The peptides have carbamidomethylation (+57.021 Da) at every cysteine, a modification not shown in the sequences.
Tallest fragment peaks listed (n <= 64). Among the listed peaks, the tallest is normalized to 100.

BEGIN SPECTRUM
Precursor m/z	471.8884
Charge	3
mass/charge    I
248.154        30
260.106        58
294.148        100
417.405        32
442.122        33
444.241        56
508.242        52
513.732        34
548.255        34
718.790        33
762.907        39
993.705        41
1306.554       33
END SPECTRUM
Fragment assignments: y2 +M(ox)K 294.148; y4 +VD 508.242; b2 +VC 260.106
Top hit: VCYAQNAVVDM(ox)K, probability 0.90
Chemical formula: C59H96N16O20S2
Theoretical neutral mass: 1412.6428 Da
Intensity explained: 36%
Cleavages seen: 3 of 11
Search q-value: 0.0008
Protein's organism: Caenorhabditis elegans
Observed mass: 1412.643 Da
Residues whose order the peaks leave open: V1-C2, Y3-V8, V9-D10, M11-K12

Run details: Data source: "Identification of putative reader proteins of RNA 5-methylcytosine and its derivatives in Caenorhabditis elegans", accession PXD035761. Taxon: Caenorhabditis elegans. Conditions of this sample: material: whole worm lysate, RNA bait pulldown; time: gravid adult; medium: NGM plates with E. coli HB101. Enzymatic digestion was performed using trypsin. Run on Q Exactive. The peak lists were processed by MaxQuant, which moves fragments of known charge to their 1+ m/z.